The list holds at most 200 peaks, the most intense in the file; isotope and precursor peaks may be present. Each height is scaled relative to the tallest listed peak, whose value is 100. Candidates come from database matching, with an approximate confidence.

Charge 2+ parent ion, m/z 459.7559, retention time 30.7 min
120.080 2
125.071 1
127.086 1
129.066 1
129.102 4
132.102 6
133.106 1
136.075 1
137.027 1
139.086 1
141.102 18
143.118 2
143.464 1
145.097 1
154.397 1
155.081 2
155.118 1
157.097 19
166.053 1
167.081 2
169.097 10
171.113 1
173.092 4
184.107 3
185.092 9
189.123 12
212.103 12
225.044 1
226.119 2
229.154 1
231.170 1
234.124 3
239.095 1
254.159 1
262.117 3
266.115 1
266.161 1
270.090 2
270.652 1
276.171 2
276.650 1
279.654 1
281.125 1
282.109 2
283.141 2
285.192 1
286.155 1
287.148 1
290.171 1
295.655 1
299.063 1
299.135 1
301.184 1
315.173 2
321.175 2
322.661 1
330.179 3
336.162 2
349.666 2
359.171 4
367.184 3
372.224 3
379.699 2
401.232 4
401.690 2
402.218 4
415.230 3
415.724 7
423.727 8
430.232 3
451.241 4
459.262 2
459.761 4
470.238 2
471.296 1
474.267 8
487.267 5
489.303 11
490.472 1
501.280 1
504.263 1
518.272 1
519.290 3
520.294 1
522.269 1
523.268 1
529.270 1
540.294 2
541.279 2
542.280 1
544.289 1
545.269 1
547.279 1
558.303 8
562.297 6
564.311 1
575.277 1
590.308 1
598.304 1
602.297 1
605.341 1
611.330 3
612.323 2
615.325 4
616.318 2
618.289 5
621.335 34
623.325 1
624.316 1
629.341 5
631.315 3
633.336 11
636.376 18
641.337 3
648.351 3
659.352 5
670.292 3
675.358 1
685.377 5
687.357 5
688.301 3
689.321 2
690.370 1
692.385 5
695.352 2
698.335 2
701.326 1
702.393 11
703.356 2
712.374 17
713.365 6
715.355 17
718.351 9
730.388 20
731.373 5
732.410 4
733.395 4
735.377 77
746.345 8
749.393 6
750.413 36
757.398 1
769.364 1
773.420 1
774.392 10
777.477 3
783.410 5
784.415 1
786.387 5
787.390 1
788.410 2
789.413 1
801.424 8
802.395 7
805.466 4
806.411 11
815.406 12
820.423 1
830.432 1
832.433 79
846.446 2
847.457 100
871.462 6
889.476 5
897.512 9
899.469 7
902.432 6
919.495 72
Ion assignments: 120.080 Imm-F; 141.102 a2; 169.097 b2; 171.113 y2-18; 189.123 y2; 266.115 b3-17; 270.652 b5-18^2; 279.654 b5^2; 283.141 b3; 290.171 y3; 315.173 b6^2; 359.171 int. PNF; 372.224 int. KATA; 415.230 y8-18^2; 415.724 y8-17^2; 451.241 p-17^2; 471.296 y5-18; 487.267 int. PNFK; 489.303 y5; 540.294 b5-18; 541.279 b5-17; 542.280 b5-17 iso1; 558.303 b5; 611.330 b6-18; 629.341 b6; 636.376 y6; 659.352 int. PNFKAT; 702.393 a7; 712.374 b7-18; 713.365 b7-17; 730.388 b7; 732.410 y7-18; 750.413 y7; 783.410 b8-18; 784.415 b8-18 iso1; 801.424 b8; 830.432 y8-17
Possible identities:
1) APNFKATAV (prob. 99%)
Molecular formula: C42H67N11O12
Mass error: +0.2 ppm
Share of listed intensity explained: 24%
Bond coverage: 7 of 8
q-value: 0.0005
Protein match: Peroxiredoxin-1 (PRDX1, Q06830)
Location: 12-20
Protein's organism: Homo sapiens
Neutral mass: 917.497 Da
Stretches of unproven order: A1-P2

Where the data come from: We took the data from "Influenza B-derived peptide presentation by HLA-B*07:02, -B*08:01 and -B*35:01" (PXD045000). Sample: Homo sapiens. Sample conditions: strain: C1R.B*07:02; material: B-lymphoblastoid cells; genotype: transfected with HLA-B*07:02; treatment: uninfected; extract: HLA class I peptides immunopurified with W6/32 antibody; fraction: pool 2. Peptides analyzed as is, no protease digest. The data come from Q Exactive.